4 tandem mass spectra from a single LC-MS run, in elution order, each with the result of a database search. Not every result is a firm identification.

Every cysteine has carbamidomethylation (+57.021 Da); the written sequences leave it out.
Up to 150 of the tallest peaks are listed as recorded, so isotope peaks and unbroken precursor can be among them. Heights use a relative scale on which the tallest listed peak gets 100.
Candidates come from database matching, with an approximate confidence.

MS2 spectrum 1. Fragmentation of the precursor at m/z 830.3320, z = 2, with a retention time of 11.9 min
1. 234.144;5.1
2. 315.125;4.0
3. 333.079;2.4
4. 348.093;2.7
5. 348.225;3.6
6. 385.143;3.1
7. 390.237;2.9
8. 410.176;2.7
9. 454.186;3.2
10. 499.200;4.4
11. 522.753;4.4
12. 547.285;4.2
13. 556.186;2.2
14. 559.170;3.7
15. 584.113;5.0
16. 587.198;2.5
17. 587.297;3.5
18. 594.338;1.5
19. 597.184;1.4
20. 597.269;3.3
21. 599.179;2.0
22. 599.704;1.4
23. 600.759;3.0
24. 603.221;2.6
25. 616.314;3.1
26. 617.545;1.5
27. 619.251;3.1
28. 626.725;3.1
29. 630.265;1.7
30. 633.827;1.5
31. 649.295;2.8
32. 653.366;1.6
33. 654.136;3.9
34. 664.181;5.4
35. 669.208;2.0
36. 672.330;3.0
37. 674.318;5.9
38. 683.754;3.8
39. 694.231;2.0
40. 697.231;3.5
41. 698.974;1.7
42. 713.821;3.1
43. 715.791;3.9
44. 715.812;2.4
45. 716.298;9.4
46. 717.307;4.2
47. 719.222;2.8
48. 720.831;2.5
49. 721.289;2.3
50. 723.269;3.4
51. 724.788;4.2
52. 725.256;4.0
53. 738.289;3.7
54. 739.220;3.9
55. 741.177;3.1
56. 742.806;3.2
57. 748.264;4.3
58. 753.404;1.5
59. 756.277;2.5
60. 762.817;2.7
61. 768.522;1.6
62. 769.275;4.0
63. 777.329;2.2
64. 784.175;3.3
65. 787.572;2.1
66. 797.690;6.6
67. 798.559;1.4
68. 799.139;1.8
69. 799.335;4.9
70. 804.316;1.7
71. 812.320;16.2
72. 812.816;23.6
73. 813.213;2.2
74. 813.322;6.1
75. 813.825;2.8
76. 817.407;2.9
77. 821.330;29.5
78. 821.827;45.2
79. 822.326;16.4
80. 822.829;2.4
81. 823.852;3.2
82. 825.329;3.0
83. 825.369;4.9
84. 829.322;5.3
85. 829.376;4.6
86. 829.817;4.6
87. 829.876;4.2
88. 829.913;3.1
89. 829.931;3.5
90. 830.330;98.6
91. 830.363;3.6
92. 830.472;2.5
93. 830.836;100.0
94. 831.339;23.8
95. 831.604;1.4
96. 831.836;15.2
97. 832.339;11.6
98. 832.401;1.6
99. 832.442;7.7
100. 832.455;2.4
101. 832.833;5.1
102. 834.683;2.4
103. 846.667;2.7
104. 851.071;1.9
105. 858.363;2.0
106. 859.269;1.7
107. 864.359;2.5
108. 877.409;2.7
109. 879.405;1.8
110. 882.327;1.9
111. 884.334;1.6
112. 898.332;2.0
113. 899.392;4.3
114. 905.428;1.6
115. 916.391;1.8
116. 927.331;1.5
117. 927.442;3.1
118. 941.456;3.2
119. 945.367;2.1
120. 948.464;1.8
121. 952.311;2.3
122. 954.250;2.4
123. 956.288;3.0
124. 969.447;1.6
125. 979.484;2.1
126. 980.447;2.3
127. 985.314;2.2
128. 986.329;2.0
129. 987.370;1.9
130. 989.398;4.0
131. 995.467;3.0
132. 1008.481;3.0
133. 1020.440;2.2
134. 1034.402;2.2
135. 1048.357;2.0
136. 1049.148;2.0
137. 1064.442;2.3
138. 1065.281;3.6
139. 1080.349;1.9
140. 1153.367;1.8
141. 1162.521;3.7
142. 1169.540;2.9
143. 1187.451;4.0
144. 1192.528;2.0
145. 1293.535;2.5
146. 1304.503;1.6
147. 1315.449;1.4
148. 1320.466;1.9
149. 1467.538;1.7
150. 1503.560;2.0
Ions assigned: y2 +SK = 234.14; y8 = 948.46; y11 +DDD = 1293.54; y12^2+ +H = 715.79; b5 = 597.18; b8 +DED = 956.29; b10-NH3^2+ = 599.18; b13-H2O^2+ = 748.26; p-H2O^2+ = 821.33; p-NH3^2+ = 821.83; p^2+ = 830.33; p-NH3^2+ M+1 = 822.33; p-NH3^2+ M+2 = 822.83; p^2+ M+1 = 830.84; p^2+ M+2 = 831.34; p^2+ M+3 = 831.84
Proposed sequence: NDHDDDEDEEVISK (uncertain, 40%)

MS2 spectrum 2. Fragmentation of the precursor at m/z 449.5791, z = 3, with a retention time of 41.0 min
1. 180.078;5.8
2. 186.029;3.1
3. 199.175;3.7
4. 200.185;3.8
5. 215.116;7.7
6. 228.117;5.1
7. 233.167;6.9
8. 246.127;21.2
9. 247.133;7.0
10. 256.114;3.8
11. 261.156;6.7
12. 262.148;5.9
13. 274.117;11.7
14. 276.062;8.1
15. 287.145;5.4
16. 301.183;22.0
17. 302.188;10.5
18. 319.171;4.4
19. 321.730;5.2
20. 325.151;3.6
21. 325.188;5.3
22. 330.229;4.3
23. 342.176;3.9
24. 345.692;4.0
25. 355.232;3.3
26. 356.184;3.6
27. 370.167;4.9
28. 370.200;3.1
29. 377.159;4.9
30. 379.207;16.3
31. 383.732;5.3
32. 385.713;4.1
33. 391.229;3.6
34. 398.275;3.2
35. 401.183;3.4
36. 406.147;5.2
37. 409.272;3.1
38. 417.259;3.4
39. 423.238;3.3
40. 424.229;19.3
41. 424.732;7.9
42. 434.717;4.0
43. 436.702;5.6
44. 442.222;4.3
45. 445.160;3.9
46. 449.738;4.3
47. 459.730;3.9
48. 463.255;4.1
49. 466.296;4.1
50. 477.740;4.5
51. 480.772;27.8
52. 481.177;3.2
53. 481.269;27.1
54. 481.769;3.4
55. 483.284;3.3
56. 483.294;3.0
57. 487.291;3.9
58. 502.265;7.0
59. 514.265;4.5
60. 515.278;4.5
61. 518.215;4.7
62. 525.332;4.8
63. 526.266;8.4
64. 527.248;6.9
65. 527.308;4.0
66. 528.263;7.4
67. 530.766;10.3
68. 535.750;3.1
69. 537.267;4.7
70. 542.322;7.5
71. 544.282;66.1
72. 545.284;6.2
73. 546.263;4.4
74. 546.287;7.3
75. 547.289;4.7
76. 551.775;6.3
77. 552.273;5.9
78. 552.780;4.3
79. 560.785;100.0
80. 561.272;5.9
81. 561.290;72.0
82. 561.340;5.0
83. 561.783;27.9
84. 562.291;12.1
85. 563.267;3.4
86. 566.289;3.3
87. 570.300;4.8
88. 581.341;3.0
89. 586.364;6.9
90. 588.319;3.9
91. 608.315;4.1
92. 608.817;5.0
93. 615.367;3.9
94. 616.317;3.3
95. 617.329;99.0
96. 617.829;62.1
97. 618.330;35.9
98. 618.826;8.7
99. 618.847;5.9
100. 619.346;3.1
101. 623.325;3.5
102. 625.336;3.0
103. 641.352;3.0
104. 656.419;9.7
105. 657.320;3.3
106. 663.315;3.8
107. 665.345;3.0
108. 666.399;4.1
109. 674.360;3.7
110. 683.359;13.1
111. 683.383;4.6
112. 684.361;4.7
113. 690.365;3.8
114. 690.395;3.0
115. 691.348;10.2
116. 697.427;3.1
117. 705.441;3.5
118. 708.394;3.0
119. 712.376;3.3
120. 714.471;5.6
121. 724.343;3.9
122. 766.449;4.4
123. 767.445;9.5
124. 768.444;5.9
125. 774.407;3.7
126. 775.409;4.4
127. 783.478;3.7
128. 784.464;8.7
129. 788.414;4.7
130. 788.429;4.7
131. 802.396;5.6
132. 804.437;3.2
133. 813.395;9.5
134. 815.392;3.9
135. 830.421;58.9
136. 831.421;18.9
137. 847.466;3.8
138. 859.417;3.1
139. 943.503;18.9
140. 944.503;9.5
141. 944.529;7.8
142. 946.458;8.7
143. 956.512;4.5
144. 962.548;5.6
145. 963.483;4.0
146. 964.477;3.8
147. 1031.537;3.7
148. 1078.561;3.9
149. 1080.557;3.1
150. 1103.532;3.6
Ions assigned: y3 +SGR = 319.17; y5 +PQ = 544.28; y7^2+ +FR = 424.23; y8^2+ +L = 480.77; y9^2+ +C = 560.79; y10^2+ +L = 617.33; y2-NH3 = 215.12; y5-H2O = 526.27; y6-NH3 = 683.36; y7-NH3 = 830.42; y8-NH3 = 943.50; y9-NH3 = 1103.53; y9-H2O^2+ = 551.78; y10-NH3^2+ = 608.82; int. LFR = 417.26; y7^2+ M+1 = 424.73; y8^2+ M+1 = 481.27; y8^2+ M+2 = 481.77; y5 M+1 = 545.28; y9-H2O^2+ M+1 = 552.27; y9-H2O^2+ M+2 = 552.78; y9^2+ M+1 = 561.29; y10^2+ M+1 = 617.83; y10^2+ M+2 = 618.33; y10^2+ M+3 = 618.83; y6-NH3 M+1 = 684.36; y7-NH3 M+1 = 831.42; y8-NH3 M+1 = 944.50
Proposed sequence: ILCLFRPQSGR (probable, 95%)
Error: -9.9 ppm
From protein: 5-hydroxymethyl-dUMP N-hydrolase (DNPH1, O43598)

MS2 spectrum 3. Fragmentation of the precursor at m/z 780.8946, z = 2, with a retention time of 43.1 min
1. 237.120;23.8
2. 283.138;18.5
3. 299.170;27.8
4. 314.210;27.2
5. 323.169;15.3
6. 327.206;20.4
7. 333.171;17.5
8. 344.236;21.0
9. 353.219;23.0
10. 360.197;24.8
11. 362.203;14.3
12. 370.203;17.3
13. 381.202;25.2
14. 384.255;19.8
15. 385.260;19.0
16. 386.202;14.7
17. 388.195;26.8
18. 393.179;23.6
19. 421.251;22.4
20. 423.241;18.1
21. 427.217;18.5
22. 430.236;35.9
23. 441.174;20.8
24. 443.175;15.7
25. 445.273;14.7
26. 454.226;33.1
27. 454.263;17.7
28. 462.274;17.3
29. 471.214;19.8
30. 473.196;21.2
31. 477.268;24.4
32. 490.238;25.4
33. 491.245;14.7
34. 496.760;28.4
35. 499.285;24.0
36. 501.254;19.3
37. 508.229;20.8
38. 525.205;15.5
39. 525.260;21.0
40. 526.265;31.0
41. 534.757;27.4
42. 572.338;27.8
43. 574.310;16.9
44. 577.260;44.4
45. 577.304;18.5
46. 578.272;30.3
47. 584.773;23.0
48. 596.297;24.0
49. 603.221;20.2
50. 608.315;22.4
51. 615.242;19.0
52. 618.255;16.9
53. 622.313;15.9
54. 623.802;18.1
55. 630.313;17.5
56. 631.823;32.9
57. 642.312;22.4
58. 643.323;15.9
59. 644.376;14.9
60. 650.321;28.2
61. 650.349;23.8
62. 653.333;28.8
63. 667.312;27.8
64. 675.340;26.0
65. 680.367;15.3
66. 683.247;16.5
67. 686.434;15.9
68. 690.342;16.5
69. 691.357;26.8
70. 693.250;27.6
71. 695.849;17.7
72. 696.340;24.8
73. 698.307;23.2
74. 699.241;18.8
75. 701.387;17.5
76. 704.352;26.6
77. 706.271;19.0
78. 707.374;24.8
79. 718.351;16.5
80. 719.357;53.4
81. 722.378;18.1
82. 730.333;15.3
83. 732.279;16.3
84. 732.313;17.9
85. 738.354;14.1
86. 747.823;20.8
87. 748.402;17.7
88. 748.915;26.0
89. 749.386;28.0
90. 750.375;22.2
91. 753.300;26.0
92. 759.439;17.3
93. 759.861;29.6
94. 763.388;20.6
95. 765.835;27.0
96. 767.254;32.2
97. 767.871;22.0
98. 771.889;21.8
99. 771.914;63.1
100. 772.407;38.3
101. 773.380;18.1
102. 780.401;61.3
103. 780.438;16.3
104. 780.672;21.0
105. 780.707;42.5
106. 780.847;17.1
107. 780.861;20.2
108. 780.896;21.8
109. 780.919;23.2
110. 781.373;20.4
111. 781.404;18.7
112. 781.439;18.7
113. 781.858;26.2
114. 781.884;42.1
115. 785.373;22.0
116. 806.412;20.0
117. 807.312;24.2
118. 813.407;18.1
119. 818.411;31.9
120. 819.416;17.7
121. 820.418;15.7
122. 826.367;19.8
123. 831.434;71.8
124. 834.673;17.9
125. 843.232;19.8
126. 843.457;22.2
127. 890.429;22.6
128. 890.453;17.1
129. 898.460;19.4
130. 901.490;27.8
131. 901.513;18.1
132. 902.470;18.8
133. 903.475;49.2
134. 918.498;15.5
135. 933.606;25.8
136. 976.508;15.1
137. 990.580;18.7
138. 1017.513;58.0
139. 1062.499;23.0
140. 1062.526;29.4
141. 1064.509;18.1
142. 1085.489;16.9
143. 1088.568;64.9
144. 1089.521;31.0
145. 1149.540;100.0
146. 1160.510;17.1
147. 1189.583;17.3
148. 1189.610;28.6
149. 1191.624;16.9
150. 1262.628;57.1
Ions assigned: y6 = 718.35; y7 +L = 831.43; y8 +A = 902.47; y9 +C = 1062.50; y10 +S = 1149.54; y11 +L = 1262.63; y11^2+ = 631.82; y12^2+ +Q = 695.85; b3 +LGQ = 299.17; b5 +LS = 499.29; p-H2O^2+ = 771.89; p^2+ = 780.90; p^2+ M+1 = 781.40
Proposed sequence: LGQLSCALCNTPVK (probable, 90%)
Error: -3.4 ppm
From protein: Zinc finger protein 830 (ZNF830, Q96NB3)

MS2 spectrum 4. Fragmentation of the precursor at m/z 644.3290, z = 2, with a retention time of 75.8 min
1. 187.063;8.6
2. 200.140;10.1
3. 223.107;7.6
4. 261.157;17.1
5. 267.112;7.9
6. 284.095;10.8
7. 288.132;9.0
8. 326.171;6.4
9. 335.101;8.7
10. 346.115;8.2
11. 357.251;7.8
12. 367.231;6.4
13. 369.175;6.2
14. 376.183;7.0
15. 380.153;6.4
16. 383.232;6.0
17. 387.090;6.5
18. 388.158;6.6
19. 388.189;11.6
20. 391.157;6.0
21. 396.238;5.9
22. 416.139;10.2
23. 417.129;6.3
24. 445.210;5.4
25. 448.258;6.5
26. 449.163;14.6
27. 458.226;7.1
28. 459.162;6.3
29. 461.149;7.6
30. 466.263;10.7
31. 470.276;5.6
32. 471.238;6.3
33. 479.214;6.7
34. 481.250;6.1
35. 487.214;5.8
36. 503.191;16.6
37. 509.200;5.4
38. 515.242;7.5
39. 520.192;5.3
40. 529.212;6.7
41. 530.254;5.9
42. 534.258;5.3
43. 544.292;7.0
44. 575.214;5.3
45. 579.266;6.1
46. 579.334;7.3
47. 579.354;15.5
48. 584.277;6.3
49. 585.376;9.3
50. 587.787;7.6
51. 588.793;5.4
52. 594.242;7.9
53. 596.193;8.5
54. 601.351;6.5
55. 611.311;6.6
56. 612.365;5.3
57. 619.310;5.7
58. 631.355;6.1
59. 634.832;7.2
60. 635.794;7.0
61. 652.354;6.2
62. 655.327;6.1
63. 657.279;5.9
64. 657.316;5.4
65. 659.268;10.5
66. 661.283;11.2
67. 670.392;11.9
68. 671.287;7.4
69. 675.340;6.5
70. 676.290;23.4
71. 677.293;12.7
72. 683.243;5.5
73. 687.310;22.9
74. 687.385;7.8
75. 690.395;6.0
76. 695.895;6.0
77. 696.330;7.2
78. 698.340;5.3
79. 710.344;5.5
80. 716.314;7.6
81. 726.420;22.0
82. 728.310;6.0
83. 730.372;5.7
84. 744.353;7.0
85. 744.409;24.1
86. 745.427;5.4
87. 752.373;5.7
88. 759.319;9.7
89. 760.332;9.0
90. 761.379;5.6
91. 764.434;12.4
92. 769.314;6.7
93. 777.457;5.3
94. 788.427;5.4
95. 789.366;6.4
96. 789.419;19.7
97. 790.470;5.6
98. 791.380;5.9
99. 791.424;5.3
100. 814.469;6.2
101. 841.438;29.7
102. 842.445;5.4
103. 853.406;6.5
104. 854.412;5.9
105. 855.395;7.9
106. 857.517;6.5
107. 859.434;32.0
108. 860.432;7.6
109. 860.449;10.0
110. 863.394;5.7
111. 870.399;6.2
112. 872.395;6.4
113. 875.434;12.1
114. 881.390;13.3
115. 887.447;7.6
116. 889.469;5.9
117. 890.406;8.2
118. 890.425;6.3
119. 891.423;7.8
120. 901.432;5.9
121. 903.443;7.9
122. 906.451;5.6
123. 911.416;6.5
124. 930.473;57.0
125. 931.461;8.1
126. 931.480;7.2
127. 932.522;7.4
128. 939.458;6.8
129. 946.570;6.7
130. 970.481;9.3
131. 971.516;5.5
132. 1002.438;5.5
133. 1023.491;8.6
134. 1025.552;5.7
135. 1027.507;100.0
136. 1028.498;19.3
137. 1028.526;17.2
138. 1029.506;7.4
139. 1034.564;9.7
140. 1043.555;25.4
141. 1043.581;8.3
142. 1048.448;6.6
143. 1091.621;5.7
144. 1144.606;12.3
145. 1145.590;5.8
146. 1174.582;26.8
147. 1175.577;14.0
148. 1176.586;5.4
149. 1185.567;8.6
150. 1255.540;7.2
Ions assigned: y4 = 466.26; y5 +I = 579.35; y6 +F = 726.42; y7 +D = 841.44; y8 +E = 970.48; y9 +G = 1027.51; y10 +F = 1174.58; y10^2+ = 587.79; b2 +IF = 261.16; y4-H2O = 448.26; y10-NH3^2+ = 579.27; b8-H2O = 875.43; int. FGED = 449.16; y7 M+1 = 842.45; y10 M+1 = 1175.58; y10 M+2 = 1176.59
Proposed sequence: IFGEDFIATFK (secure, 98%)
Error: -8.7 ppm
From protein: Heat shock 70 kDa protein 12B (HSPA12B, Q96MM6)
Likely co-fragmented peptide: FLDGNELTLADCNLLPK, 3+, precursor 644.99. Ions: b3 = 376.18; b6 = 676.29; y7 = 859.43; b8 = 890.43; y9 = 1043.56

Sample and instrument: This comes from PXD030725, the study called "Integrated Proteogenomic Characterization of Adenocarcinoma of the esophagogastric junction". This sample is of Homo sapiens origin. Sample conditions: material: esophagogastric junction tissue. The proteins had been digested by trypsin. Instrument = autoflex.